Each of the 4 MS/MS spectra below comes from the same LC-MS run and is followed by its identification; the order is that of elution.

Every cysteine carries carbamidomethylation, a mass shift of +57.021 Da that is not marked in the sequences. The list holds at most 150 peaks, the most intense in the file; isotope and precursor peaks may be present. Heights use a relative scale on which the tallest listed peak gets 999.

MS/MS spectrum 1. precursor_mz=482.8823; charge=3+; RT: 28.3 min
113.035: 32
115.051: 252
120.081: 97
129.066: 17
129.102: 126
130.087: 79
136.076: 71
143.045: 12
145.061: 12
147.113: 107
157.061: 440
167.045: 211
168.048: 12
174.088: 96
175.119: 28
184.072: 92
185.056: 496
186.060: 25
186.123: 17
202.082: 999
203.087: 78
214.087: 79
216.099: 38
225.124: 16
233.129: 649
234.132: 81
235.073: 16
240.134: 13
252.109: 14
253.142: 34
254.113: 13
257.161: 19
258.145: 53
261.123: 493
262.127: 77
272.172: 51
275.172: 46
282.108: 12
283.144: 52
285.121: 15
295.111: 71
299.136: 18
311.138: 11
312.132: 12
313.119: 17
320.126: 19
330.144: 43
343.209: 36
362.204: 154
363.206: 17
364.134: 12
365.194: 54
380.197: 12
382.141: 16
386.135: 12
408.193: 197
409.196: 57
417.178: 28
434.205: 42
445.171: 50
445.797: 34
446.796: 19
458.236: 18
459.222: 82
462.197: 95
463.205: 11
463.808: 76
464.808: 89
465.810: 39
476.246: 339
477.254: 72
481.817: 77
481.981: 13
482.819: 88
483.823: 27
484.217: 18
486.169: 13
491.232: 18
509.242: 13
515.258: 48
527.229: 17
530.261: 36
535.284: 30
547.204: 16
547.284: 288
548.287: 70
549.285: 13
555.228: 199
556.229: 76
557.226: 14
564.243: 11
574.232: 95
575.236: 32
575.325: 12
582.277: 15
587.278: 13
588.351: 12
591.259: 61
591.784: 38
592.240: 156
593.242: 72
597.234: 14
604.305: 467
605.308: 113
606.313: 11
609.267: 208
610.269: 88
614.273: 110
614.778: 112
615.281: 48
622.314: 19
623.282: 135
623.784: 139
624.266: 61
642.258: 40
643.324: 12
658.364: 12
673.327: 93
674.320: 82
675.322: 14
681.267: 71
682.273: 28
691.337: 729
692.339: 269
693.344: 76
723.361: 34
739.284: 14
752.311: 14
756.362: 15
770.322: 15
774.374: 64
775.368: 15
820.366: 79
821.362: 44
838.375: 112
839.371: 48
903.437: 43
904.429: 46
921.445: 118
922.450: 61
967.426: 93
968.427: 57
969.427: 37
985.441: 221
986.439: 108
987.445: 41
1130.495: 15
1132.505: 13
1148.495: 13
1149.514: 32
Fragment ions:
120.081: F immonium
129.066: int GA
129.102: y1-H2O
130.087: y1-NH3
136.076: Y immonium
145.061: int SG
147.113: y1
174.088: a2
184.072: b2-H2O
185.056: b2-NH3
186.060: b2-NH3+i
202.082: b2
203.087: b2+i
216.099: int SQ
233.129: int PY-CO
234.132: int PY-CO+i
235.073: int M[+15.9949]S
257.161: y2-H2O
258.145: y2-NH3
261.123: int PY
262.127: int PY+i
275.172: y2
282.108: b3-NH3
283.144: int YF-CO
295.111: int FM[+15.9949]
299.136: b3
311.138: int YF
312.132: int NSQ-H2O
330.144: int NSQ
362.204: y3
363.206: y3+i
364.134: int FM[+15.9949]S-H2O
382.141: int FM[+15.9949]S
408.193: int PYF
409.196: int PYF+i
434.205: a4
445.171: b4-NH3
458.236: y4-H2O
459.222: y4-NH3
462.197: b4
476.246: y4
477.254: y4+i
530.261: y5-NH3
547.284: y5
548.287: y5+i
549.285: y5+2i
555.228: int PYFM[+15.9949]
556.229: int PYFM[+15.9949]+i
587.278: y6-NH3
591.259: b5-H2O
592.240: b5-NH3
593.242: b5-NH3+i
604.305: y6
605.308: y6+i
606.313: y6+2i
609.267: b5
610.269: b5+i
614.273: y11-H2O(2+)
614.778: y11-H2O(2+)+i
615.281: y11-H2O(2+)+2i
623.282: y11(2+)
623.784: y11(2+)+i
642.258: int PYFM[+15.9949]S
673.327: y7-H2O
691.337: y7
692.339: y7+i
693.344: y7+2i
774.374: y8-CH4SO
820.366: y8-H2O
821.362: y8-H2O+i
838.375: y8
839.371: y8+i
921.445: y9-CH4SO
922.450: y9-CH4SO+i
967.426: y9-H2O
968.427: y9-H2O+i
969.427: y9-H2O+2i
985.441: y9
986.439: y9+i
987.445: y9+2i
1130.495: y10-H2O
1148.495: y10
Peptide: SNPYFM[+15.9949]SGANSQK 0.99
Neutral mass: 1445.625 Da

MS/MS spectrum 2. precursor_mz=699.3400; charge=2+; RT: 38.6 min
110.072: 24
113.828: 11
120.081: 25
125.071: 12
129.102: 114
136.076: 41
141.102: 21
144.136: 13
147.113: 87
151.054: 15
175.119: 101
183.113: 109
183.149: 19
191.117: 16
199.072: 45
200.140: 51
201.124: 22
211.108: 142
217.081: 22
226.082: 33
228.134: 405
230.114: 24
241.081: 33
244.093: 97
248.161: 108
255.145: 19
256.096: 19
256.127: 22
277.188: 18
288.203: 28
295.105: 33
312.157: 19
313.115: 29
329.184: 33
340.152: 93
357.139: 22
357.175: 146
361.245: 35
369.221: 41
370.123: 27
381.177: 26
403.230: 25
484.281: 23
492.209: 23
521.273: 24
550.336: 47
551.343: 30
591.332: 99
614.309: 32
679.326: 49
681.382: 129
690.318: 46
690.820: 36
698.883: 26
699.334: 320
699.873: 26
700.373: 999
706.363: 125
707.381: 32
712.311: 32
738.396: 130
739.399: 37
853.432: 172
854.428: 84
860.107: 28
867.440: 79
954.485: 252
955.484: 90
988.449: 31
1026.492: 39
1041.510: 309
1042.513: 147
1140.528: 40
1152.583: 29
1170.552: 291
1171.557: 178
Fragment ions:
120.081: F immonium
129.102: y1-H2O
147.113: y1
199.072: int ES-H2O
200.140: a2
211.108: b2-NH3
217.081: int ES
226.082: int NE-H2O
228.134: b2
244.093: int NE
248.161: y2
329.184: a3
340.152: b3-NH3
357.175: b3
361.245: y3
591.332: y5
706.363: y6
853.432: y7
854.428: y7+i
954.485: y8
955.484: y8+i
1041.510: y9
1042.513: y9+i
1170.552: y10
1171.557: y10+i
Peptide: LNESTFDTQ[+0.9840]ITK 0.90
Neutral mass: 1396.665 Da

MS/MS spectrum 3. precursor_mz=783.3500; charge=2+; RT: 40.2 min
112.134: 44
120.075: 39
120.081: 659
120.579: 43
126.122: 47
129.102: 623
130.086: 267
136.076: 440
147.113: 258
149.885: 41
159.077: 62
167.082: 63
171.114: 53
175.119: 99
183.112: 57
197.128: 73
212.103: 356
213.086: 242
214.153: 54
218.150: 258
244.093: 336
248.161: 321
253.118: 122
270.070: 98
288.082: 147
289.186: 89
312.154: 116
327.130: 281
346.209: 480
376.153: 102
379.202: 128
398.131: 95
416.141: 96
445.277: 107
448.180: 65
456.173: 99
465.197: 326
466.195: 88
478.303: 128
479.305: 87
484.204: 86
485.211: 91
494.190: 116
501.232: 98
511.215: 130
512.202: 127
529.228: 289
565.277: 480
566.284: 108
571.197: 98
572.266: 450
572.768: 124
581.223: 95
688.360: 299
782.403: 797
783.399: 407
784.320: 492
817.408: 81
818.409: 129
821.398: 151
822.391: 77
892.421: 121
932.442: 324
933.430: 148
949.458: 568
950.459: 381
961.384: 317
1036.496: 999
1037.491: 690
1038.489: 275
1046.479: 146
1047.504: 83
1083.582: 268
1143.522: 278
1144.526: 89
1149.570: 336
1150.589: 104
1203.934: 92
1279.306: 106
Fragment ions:
129.102: y1-H2O
130.086: y1-NH3
147.113: y1
248.161: y2
270.070: b3-H2O
288.082: b3
379.202: y3
398.131: b4-H2O
416.141: b4
501.232: a5
511.215: b5-H2O
512.202: b5-NH3
529.228: b5
565.277: y4
566.284: y4+i
821.398: y6
932.442: y8-NH3
949.458: y8
950.459: y8+i
1036.496: y9
1037.491: y9+i
1038.489: y9+2i
1149.570: y10
Peptide: GDDQLSGAQQWMTK at M+1 0.90
Neutral mass: 1564.685 Da (M+1 peak)

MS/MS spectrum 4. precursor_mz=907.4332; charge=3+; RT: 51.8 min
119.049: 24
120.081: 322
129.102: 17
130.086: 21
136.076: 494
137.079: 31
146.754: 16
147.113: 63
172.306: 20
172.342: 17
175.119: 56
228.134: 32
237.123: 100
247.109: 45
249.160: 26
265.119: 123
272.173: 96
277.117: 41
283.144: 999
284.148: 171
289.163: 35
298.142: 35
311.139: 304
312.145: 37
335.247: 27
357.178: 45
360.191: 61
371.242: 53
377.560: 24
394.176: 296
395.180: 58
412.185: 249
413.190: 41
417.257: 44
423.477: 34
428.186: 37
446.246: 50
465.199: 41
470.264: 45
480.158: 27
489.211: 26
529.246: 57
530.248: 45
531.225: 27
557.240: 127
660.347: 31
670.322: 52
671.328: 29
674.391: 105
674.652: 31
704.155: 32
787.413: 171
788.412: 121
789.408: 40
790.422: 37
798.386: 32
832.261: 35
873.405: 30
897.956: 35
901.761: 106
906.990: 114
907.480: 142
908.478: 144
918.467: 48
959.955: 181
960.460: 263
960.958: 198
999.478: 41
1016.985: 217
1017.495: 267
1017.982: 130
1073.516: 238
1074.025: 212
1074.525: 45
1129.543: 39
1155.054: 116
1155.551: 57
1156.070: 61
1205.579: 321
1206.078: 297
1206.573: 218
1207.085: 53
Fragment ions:
120.081: F immonium
136.076: Y immonium
137.079: Y immonium+i
175.119: y1
228.134: int IN
237.123: int YT-CO
247.109: int YT-H2O
265.119: int YT
283.144: a2
284.148: a2+i
289.163: y2
298.142: int PAE
311.139: b2
312.145: b2+i
371.242: int KKN
394.176: b3-H2O
395.180: b3-H2O+i
412.185: b3
413.190: b3+i
417.257: y3
557.240: b4-H2O
670.322: b5-H2O
671.328: b5-H2O+i
674.391: y5
901.761: precursor-NH3(3+)
918.467: y7
959.955: y16(2+)
960.460: y16(2+)+i
960.958: y16(2+)+2i
1016.985: y17(2+)
1017.495: y17(2+)+i
1073.516: y18(2+)
1074.025: y18(2+)+i
1074.525: y18(2+)+2i
1155.054: y19(2+)
1155.551: y19(2+)+i
1205.579: y20(2+)
1206.078: y20(2+)+i
1206.573: y20(2+)+2i
1207.085: y20(2+)+3i
Peptide: FYTYINPAEIEAQFDEDEKKNR 0.90
Neutral mass: 2719.278 Da

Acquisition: The biological material was derived from Homo sapiens. Digestion enzyme: trypsin. Note that fragmentation was by HCD.